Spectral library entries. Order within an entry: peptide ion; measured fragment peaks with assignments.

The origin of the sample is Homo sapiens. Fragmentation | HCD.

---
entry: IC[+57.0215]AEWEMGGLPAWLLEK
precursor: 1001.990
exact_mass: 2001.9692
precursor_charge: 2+
peaks:
- [147.113, 229, "y1"]
- [159.092, 282, "Imm-W"]
- [175.119, 321]
- [183.113, 234]
- [215.139, 107]
- [217.134, 178]
- [228.134, 252, "int(GGL)"]
- [243.109, 154]
- [243.134, 161]
- [245.130, 232]
- [246.128, 196, "a2"]
- [254.150, 270]
- [274.121, 434, "b2"]
- [276.065, 94]
- [285.134, 110]
- [302.690, 308]
- [344.198, 185]
- [345.159, 351, "b3"]
- [361.116, 495, "int(C[+57.0215]AE)"]
- [389.239, 224, "y3"]
- [468.259, 217, "int(LPAW)"]
- [474.199, 217, "b4"]
- [502.321, 248, "y4"]
- [583.341, 293]
- [606.335, 95]
- [676.252, 209]
- [688.401, 202, "y5"]
- [713.356, 199]
- [741.356, 539]
- [789.349, 417]
- [811.412, 186]
- [812.419, 287]
- [836.446, 211]
- [856.492, 999, "y7"]
- [857.485, 241]
- [860.438, 416]
- [861.429, 250]
- [888.425, 792]
- [902.430, 232]
- [919.477, 226]
- [925.506, 187]
- [969.579, 188, "y8"]
- [970.587, 224, "y8+i"]
- [974.504, 101]
- [983.483, 321]
- [1026.585, 242, "y9"]
- [1032.549, 176]
- [1083.625, 577, "y10"]
- [1084.611, 305]
- [1097.499, 95]
- [1153.570, 209]
- [1168.596, 97]
- [1193.625, 204]
- [1214.664, 581, "y11"]
- [1215.644, 300]
- [1220.632, 273]
- [1284.642, 214]
- [1319.700, 104]
- [1324.674, 197]
- [1343.690, 459, "y12"]
- [1397.693, 104]
- [1398.683, 192]
- [1529.773, 301, "y13"]
- [1729.847, 166, "y15"]
Confidence: 99%

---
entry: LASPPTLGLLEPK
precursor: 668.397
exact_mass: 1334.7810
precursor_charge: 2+
peaks:
- [110.071, 214]
- [120.081, 884]
- [127.087, 54]
- [129.102, 363, "y1-H2O"]
- [130.086, 106, "y1-NH3"]
- [136.076, 275]
- [139.087, 84]
- [143.118, 65, "int(LG-CO)"]
- [147.113, 221, "y1"]
- [157.097, 500, "int(SP-CO)"]
- [157.133, 295, "a2"]
- [159.076, 70, "int(AS)"]
- [159.092, 77]
- [167.081, 67, "int(SP-H2O)"]
- [171.113, 75, "int(LG)"]
- [173.128, 95]
- [175.119, 141]
- [183.113, 52]
- [183.149, 59]
- [185.092, 222, "int(SP)"]
- [185.128, 458, "b2"]
- [187.144, 53, "int(TL-CO)"]
- [199.108, 88, "int(PT)"]
- [201.123, 87]
- [215.139, 68, "int(TL)"]
- [226.155, 153, "y2-H2O"]
- [233.165, 70]
- [244.166, 999, "y2"]
- [254.150, 87, "b3-H2O"]
- [264.134, 93]
- [272.161, 148, "b3"]
- [296.161, 87, "int(PPT)"]
- [355.198, 174, "y3-H2O"]
- [373.208, 63, "y3"]
- [409.244, 76, "int(PPTL)"]
- [436.775, 234]
- [454.302, 56]
- [482.297, 86, "int(PTLGL)"]
- [484.295, 332, "y9^2"]
- [486.293, 95, "y4"]
- [532.821, 891, "y10^2"]
- [551.355, 61]
- [563.330, 73]
- [579.351, 138, "int(PPTLGL)"]
- [595.383, 73, "int(PTLGLL)"]
- [656.395, 235, "y6"]
- [657.361, 83]
- [692.436, 140]
- [724.425, 226]
- [769.484, 158, "y7"]
- [775.426, 110]
- [779.406, 143]
- [793.484, 56]
- [803.421, 188]
- [821.479, 449]
- [870.532, 244, "y8"]
- [888.513, 163]
- [908.513, 53]
- [916.508, 107]
- [937.423, 183]
- [949.571, 52, "y9-H2O"]
- [967.584, 907, "y9"]
- [1064.638, 284, "y10"]
- [1151.668, 108, "y11"]
Confidence: 99%

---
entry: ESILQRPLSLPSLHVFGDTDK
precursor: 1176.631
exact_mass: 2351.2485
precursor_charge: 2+
peaks:
- [110.072, 484, "Imm-H"]
- [120.081, 232, "Imm-F"]
- [129.102, 220, "y1-H2O"]
- [136.076, 68]
- [147.113, 137, "y1"]
- [175.119, 63]
- [189.087, 60, "a2"]
- [217.082, 388, "b2"]
- [227.175, 127, "int(IL)"]
- [237.135, 58, "int(HV)"]
- [262.141, 56, "y2"]
- [312.156, 142, "b3-H2O"]
- [330.166, 649, "b3"]
- [363.187, 320, "y3"]
- [425.240, 121, "b4-H2O"]
- [443.254, 279, "b4"]
- [535.235, 551, "y5"]
- [536.247, 65]
- [620.290, 158]
- [664.299, 157, "y6-H2O"]
- [682.304, 999, "y6"]
- [727.411, 352, "b6"]
- [772.453, 67]
- [777.450, 58, "b14-H2O^2"]
- [781.372, 458, "y7"]
- [786.448, 560, "b14^2"]
- [835.975, 239, "b15^2"]
- [836.486, 228]
- [909.529, 75, "b16^2"]
- [910.017, 123]
- [918.426, 269, "y8"]
- [921.377, 66]
- [922.381, 66]
- [937.543, 135, "b8"]
- [987.041, 67, "b18-NH3^2"]
- [995.537, 340, "b18^2"]
- [1024.582, 73, "b9"]
- [1037.556, 60, "b19-NH3^2"]
- [1050.424, 58]
- [1103.579, 392, "b20^2"]
- [1109.656, 162]
- [1112.598, 290]
- [1137.656, 502, "b10"]
- [1158.621, 120]
- [1167.625, 765, "precursor-H2O^2"]
- [1215.600, 362, "y11"]
- [1217.579, 66]
- [1273.615, 223]
- [1275.610, 77]
- [1321.742, 58, "b12"]
- [1406.833, 156, "a13"]
- [1415.696, 59, "y13"]
- [1416.747, 72]
- [1434.832, 357, "b13"]
- [1464.643, 237]
- [1465.644, 354]
- [1571.877, 245, "b14"]
- [1625.857, 150, "y15"]
- [1642.968, 234, "a15"]
- [1643.949, 71]
- [1670.969, 284, "b15"]
- [1671.948, 202]
- [1672.978, 60]
- [1819.018, 153]
Confidence: 99%

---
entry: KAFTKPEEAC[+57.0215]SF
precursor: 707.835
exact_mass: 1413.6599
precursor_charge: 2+
peaks:
- [101.107, 54, "a1"]
- [102.055, 54, "Imm-E"]
- [120.080, 135, "Imm-F"]
- [129.102, 999]
- [133.043, 162, "Imm-C(cam)"]
- [166.086, 220, "y1"]
- [183.113, 65, "b2-NH3"]
- [200.139, 129, "b2"]
- [220.074, 61, "int(C[+57.0215]S-CO)"]
- [227.102, 51, "int(PE)"]
- [231.147, 48]
- [232.075, 85, "int(AC[+57.0215])"]
- [248.069, 134, "int(C[+57.0215]S)"]
- [253.118, 451, "y2"]
- [347.207, 117, "b3"]
- [356.142, 104, "int(PEE)"]
- [413.147, 183, "y3"]
- [427.181, 89, "int(PEEA)"]
- [430.242, 103, "b4-H2O"]
- [448.254, 145, "b4"]
- [473.889, 47]
- [474.224, 73]
- [486.254, 42]
- [487.769, 60]
- [501.767, 143, "b9^2"]
- [510.281, 90]
- [518.238, 61]
- [546.256, 56]
- [559.271, 71]
- [567.783, 154]
- [570.787, 46]
- [571.272, 46]
- [572.776, 67, "b10-H2O^2"]
- [573.266, 75, "b10-NH3^2"]
- [576.350, 397, "b5"]
- [579.795, 57]
- [581.780, 298, "b10^2"]
- [587.214, 80, "int(PEEAC[+57.0215])"]
- [602.778, 68]
- [603.295, 142]
- [611.301, 59]
- [616.288, 83, "b11-H2O^2"]
- [625.298, 159, "b11^2"]
- [642.816, 49]
- [653.325, 79]
- [684.837, 45]
- [698.826, 151, "precursor-H2O^2"]
- [699.323, 172, "precursor-NH3^2"]
- [699.815, 60]
- [715.301, 57]
- [802.430, 65]
- [839.322, 430, "y7"]
- [874.423, 43]
- [931.489, 144, "b8"]
- [963.424, 49]
- [967.417, 120, "y8"]
- [1002.520, 350, "b9"]
- [1068.463, 147, "y9"]
- [1071.542, 65]
- [1155.529, 41]
- [1162.548, 255, "b10"]
- [1215.534, 304, "y10"]
- [1249.600, 55]
- [1286.567, 288, "y11"]
Confidence: 99%